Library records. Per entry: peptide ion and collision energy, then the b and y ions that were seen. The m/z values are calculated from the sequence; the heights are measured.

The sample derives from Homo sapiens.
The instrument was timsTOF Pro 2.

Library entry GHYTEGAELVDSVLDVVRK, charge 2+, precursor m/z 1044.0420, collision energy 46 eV
501.351, 100.0 "y4" | 588.241, 7.9 "b5" | 616.378, 52.7 "y5" | 645.263, 37.8 "b6" | 716.300, 18.9 "b7" |
729.462, 18.1 "y6" | 845.342, 38.6 "b8" | 915.562, 34.6 "y8" | 958.427, 37.8 "b9" | 1030.589, 16.5 "y9" |
1057.495, 22.0 "b10" | 1129.658, 29.1 "y10"

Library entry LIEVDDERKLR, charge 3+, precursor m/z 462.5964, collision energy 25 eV
227.175, 1.5 "b2" | 351.224, 8.1 "y5^2" | 356.218, 5.8 "b3" | 408.738, 12.2 "y6^2" | 466.251, 15.1 "y7^2" |
485.746, 4.0 "b8^2" | 515.786, 9.0 "y8^2" | 570.313, 11.3 "b5" | 580.307, 100.0 "y9^2" | 636.849, 40.0 "y10^2" |
685.340, 7.2 "b6" | 816.469, 3.4 "y6" | 931.496, 1.5 "y7" | 1098.579, 11.9 "b9"

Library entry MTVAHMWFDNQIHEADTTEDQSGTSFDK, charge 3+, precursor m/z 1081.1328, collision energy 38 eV
540.260, 58.6 "b5" | 671.300, 44.8 "b6" | 806.363, 60.9 "b13^2" | 870.885, 46.0 "b14^2" | 884.369, 60.9 "y16^2" |
1315.565, 27.6 "y12" | 1474.661, 23.0 "b12" | 1505.151, 100.0 "y26^2"

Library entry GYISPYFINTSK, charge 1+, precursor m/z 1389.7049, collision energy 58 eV
449.235, 98.5 "y4" | 518.261, 79.7 "b5" | 562.320, 84.1 "y5" | 709.388, 56.5 "y6" | 828.393, 100.0 "b7" |
872.451, 37.7 "y7" | 941.477, 68.1 "b8" | 969.504, 33.3 "y8" | 1055.520, 15.9 "b9" | 1056.536, 92.8 "y9" |
1156.567, 84.1 "b10" | 1169.620, 79.7 "y10" | 1243.599, 43.5 "b11"

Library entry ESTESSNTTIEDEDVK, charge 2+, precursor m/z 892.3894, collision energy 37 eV
246.181, 18.6 "y2" | 318.130, 54.5 "b3" | 361.208, 35.3 "y3" | 447.172, 22.2 "b4" | 490.251, 29.9 "y4" |
534.204, 28.1 "b5" | 605.278, 85.0 "y5" | 621.236, 25.8 "b6" | 734.320, 100.0 "y6" | 735.279, 50.9 "b7" |
836.327, 34.1 "b8" | 847.404, 82.6 "y7" | 937.375, 6.0 "b9" | 948.452, 73.6 "y8" | 1049.500, 38.9 "y9" |
1050.459, 53.3 "b10" | 1163.543, 31.1 "y10" | 1179.501, 32.3 "b11" | 1250.575, 47.3 "y11" | 1294.528, 22.8 "b12" |
1337.607, 14.4 "y12"

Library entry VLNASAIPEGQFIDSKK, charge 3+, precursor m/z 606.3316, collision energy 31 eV
327.203, 33.7 "b3" | 362.240, 45.7 "y3" | 369.213, 38.9 "y6^2" | 398.240, 41.1 "b4" | 477.267, 47.4 "y4" |
485.272, 25.7 "b5" | 556.309, 33.7 "b6" | 574.801, 100.0 "y10^2" | 590.351, 54.3 "y5" | 631.343, 60.0 "y11^2" |
666.862, 68.6 "y12^2" | 669.393, 18.9 "b7" | 710.378, 32.0 "y13^2" | 737.419, 32.6 "y6" | 745.896, 13.7 "y14^2" |
802.918, 40.6 "y15^2" | 859.460, 37.7 "y16^2" | 922.499, 30.9 "y8" | 952.510, 25.7 "b10" | 1051.542, 20.6 "y9" |
1148.595, 59.4 "y10" | 1261.679, 28.6 "y11" | 1332.716, 5.7 "y12"

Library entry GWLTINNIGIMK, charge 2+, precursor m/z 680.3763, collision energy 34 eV
244.108, 32.9 "b2" | 278.153, 11.0 "y2" | 357.192, 14.5 "b3" | 391.237, 17.1 "y3" | 448.259, 27.5 "y4" |
458.240, 28.8 "b4" | 561.343, 14.8 "y5" | 571.324, 6.1 "b5" | 675.386, 3.3 "y6" | 789.429, 93.4 "y7" |
799.410, 11.2 "b7" | 902.513, 48.7 "y8" | 912.494, 11.5 "b8" | 1003.560, 100.0 "y9" | 1082.599, 2.6 "b10" |
1116.645, 18.4 "y10" | 1213.640, 6.6 "b11"

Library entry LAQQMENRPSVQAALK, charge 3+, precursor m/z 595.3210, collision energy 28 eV
260.197, 14.4 "y2" | 313.187, 27.2 "b3" | 331.234, 20.1 "y3" | 402.271, 19.4 "y4" | 441.246, 16.7 "b4" |
485.296, 16.5 "y9^2" | 486.240, 21.3 "b8^2" | 530.330, 14.0 "y5" | 542.317, 37.8 "y10^2" | 572.286, 11.4 "b5" |
606.838, 42.8 "y11^2" | 629.398, 20.1 "y6" | 672.359, 62.7 "y12^2" | 691.846, 11.9 "b12^2" | 716.430, 13.3 "y7" |
727.364, 5.5 "b13^2" | 736.388, 82.9 "y13^2" | 762.883, 16.0 "b14^2" | 800.417, 100.0 "y14^2" | 813.483, 16.7 "y8" |
819.425, 15.8 "b15^2" | 835.936, 59.7 "y15^2" | 971.473, 5.0 "b8" | 1083.627, 9.8 "y10"

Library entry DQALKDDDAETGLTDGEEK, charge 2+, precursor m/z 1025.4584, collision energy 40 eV
315.130, 100.0 "b3" | 671.336, 74.2 "b6" | 786.363, 51.6 "b7" | 848.400, 80.7 "y8" | 901.390, 40.3 "b8" |
1588.697, 54.8 "b15"

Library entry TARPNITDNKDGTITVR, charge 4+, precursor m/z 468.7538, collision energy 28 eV
270.648, 26.7 "b5^2" | 274.187, 9.1 "y2" | 329.193, 16.3 "b3" | 375.235, 40.0 "y3" | 381.211, 18.7 "y7^2" |
445.259, 12.0 "y8^2" | 488.319, 24.8 "y4" | 492.249, 21.6 "b9^2" | 502.280, 20.0 "y9^2" | 540.289, 76.5 "b5" |
559.794, 21.1 "y10^2" | 589.367, 6.1 "y5" | 610.318, 30.4 "y11^2" | 613.810, 23.7 "b11^2" | 646.388, 100.0 "y6" |
653.373, 24.5 "b6" | 666.859, 31.7 "y12^2" | 754.421, 16.8 "b7" | 761.415, 61.6 "y7" | 772.407, 8.0 "y14^2" |
869.448, 17.6 "b8" | 889.510, 18.4 "y8" | 983.490, 11.2 "b9" | 1118.580, 11.7 "y10" | 1219.628, 11.7 "y11" |
1226.612, 8.8 "b11" | 1332.712, 22.7 "y12"

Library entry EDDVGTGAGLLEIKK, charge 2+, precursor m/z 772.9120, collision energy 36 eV
275.208, 56.6 "y2" | 360.104, 70.8 "b3" | 388.292, 80.2 "y3" | 459.172, 23.6 "b4" | 516.194, 53.8 "b5" |
517.334, 58.5 "y4" | 617.241, 76.4 "b6" | 630.419, 55.7 "y5" | 743.503, 71.7 "y6" | 745.300, 50.0 "b8" |
800.524, 100.0 "y7" | 915.405, 12.3 "b10" | 928.583, 63.2 "y9" | 1029.630, 38.7 "y10" | 1086.652, 65.1 "y11" |
1157.532, 38.7 "b12" | 1300.747, 50.0 "y13"

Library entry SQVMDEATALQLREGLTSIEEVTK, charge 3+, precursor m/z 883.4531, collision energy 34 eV
315.166, 100.0 "b3" | 476.271, 53.7 "y4" | 605.314, 32.6 "y5" | 681.367, 29.5 "y12^2" | 690.276, 54.7 "b6" |
737.909, 56.8 "y13^2" | 761.313, 45.3 "b7" | 801.938, 70.5 "y14^2" | 858.481, 93.7 "y15^2" | 862.361, 40.0 "b8" |
893.999, 38.9 "y16^2" | 944.523, 74.8 "y17^2" | 980.042, 79.0 "y18^2" | 1022.523, 61.0 "b19^2" | 1046.482, 64.2 "b10" |
1102.076, 52.6 "y20^2" | 1167.597, 29.5 "y21^2" | 1217.131, 72.6 "y22^2"

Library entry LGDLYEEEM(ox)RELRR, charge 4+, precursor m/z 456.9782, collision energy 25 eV
286.140, 37.4 "b3" | 438.745, 46.3 "y6^2" | 503.267, 69.4 "y7^2" | 567.788, 44.2 "y8^2" | 573.347, 16.3 "y4" |
632.309, 35.4 "y9^2" | 713.841, 100.0 "y10^2" | 770.383, 37.4 "y11^2" | 876.483, 30.6 "y6" | 1252.551, 8.8 "b10"

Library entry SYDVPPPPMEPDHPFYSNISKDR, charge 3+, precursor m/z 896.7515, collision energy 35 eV
251.103, 41.4 "b2" | 366.130, 39.9 "b3" | 465.198, 68.5 "b4" | 562.251, 26.6 "b5" | 682.341, 35.0 "y11^2" |
731.819, 4.9 "b13^2" | 1015.475, 29.6 "y17^2" | 1064.002, 38.9 "y18^2" | 1112.528, 100.0 "y19^2"